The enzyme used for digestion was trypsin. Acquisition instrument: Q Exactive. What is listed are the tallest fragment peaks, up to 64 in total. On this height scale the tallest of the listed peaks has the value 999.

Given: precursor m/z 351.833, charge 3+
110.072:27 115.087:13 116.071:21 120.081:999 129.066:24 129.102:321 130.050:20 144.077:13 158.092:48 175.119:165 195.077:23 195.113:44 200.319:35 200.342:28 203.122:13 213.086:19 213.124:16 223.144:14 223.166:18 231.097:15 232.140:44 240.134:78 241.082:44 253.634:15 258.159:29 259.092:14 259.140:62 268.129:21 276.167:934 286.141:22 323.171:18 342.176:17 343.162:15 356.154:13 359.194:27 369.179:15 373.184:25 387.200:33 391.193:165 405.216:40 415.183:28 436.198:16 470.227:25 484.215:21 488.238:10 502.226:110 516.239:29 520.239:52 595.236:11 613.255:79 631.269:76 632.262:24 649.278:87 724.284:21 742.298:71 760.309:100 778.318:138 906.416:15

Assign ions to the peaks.
  120.081 immonium F
  158.092 y(1)-NH3
  175.119 y(1)
  231.097 int EE-CO
  241.082 int EE-H2O
  258.159 b(2)-H2O
  259.092 int EE
  259.140 b(2)-NH3
  276.167 b(2)
  373.184 y(3)-H2O
  387.200 b(3)-H2O
  391.193 y(3)
  405.216 b(3)
  502.226 y(4)-H2O
  516.239 b(4)-H2O
  520.239 y(4)
  631.269 y(5)-H2O
  632.262 y(5)-NH3
  649.278 y(5)
  760.309 b(6)-H2O
  778.318 b(6)
  906.416 y(7)

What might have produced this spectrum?
FKEEEDTR, probability 0.99

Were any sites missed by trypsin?
After K2; 1 in total.

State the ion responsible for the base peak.
m/z 120.081 represents immonium F, namely the immonium ion of phenylalanine.